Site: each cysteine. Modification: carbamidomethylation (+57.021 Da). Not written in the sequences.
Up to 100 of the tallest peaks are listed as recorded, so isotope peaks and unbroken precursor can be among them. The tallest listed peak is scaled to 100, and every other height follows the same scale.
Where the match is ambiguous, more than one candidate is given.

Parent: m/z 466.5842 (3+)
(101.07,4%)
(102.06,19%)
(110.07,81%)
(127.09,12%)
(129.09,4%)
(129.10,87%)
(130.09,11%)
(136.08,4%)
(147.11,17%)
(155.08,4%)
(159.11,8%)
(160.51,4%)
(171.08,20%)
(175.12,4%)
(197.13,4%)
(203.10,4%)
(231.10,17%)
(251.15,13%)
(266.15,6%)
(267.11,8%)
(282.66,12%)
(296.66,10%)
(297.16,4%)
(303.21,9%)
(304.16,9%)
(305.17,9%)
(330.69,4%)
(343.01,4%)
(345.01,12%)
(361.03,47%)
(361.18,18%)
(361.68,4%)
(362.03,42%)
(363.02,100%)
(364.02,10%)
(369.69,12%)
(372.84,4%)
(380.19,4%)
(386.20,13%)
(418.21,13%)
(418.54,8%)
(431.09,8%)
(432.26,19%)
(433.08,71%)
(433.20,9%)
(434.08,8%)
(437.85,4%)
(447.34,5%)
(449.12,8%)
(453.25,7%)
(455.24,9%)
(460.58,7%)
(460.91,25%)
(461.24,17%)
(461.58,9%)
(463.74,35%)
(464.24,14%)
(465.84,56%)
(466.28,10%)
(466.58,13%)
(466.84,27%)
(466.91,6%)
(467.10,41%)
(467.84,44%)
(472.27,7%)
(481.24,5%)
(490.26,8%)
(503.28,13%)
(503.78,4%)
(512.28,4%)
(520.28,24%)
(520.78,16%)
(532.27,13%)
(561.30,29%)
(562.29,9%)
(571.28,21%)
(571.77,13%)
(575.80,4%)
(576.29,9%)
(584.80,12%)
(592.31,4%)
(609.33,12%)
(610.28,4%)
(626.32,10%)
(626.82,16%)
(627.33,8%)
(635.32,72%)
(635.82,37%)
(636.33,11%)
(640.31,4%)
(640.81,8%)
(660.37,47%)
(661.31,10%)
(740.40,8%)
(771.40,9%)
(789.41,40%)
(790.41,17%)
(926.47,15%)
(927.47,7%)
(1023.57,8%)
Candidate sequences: {"KTELHEVEERK": "99%"}
Formula: C59H100N18O21 | Intensity explained: 52% | Protein match: Dynein regulatory complex subunit 4 (GAS8, O95995) | Organism: Homo sapiens | Neutral mass: 1396.731 Da | Order not shown by the fragments: none
Marked peaks: 129.10: y1-H2O | 110.07: Imm-H | 635.32: y10^2+ | 660.37: y5 | 789.41: y6 | 635.82: y10^2+ M+1 | 463.74: y7^2+ | 561.30: y4 | 460.91: parent-NH3^3+ | 520.28: y8^2+ | 432.26: y3 | 102.06: Imm-E | 361.18: b6-NH3^2+ | 461.24: parent-NH3^3+ M+1 | 231.10: int. TE | 790.41: y6 M+1 | 147.11: y1 | 520.78: y8^2+ M+1 | 926.47: y7 | 464.24: y7^2+ M+1 | 386.20: y6-H2O^2+ | 251.15: int. LH | 466.58: parent^3+ | 584.80: y9^2+ | 369.69: b6^2+ | 130.09: y1-NH3 | 636.33: y10^2+ M+2 | 296.66: b5-NH3^2+ | 626.32: b10^2+ | 461.58: parent-NH3^3+ M+2 | 771.40: y6-H2O | 303.21: y2 | 455.24: b4-NH3 | 305.17: b5^2+ | 267.11: int. HE | 472.27: b4 | 460.58: parent-H2O^3+ | 927.47: y7 M+1 | 466.91: parent^3+ M+1 | 481.24: int. TELH | 203.10: int. TE-CO | 297.16: b5-NH3^2+ M+1 | 592.31: b5-NH3 | 575.80: y9-H2O^2+ | 380.19: int. ELH | 361.68: b6-NH3^2+ M+1 | 330.69: y5^2+

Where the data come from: The sample was sourced from Homo sapiens. Sample details: material: ejaculated spermatozoa. Proteins were cut into peptides with trypsin. Peptides were fragmented with HCD.